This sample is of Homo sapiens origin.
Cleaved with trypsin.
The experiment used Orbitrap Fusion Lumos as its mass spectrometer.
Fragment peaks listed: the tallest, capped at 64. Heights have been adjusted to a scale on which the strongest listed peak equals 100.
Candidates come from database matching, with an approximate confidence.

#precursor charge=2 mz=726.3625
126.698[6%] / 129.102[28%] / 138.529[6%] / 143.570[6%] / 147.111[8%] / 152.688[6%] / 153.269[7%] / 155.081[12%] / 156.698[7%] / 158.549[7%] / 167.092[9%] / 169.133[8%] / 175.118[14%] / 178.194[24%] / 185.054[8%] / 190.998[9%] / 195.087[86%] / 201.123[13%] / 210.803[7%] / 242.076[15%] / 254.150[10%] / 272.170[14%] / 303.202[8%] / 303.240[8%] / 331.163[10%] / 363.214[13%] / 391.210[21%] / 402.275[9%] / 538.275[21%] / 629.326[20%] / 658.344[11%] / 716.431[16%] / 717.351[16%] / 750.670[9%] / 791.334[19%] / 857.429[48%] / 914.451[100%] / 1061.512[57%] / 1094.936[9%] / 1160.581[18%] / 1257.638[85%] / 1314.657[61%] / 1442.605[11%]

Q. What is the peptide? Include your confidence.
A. HGPVFGPC[+57.0215]SQLPR - almost certain

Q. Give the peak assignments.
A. 155.081 -> internal GP; 167.092 -> a2; 175.118 -> y1; 195.087 -> b2; 254.150 -> internal GPV; 272.170 -> y2; 363.214 -> a4; 391.210 -> b4; 538.275 -> b5; 629.326 -> y11^2+; 717.351 -> prec-H2O^2+; 857.429 -> y7; 914.451 -> y8; 1061.512 -> y9; 1160.581 -> y10; 1257.638 -> y11; 1314.657 -> y12

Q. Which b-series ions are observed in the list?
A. b2, b4 and b5.

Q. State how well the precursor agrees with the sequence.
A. Theoretical m/z 726.3643; mass error -2.4 ppm.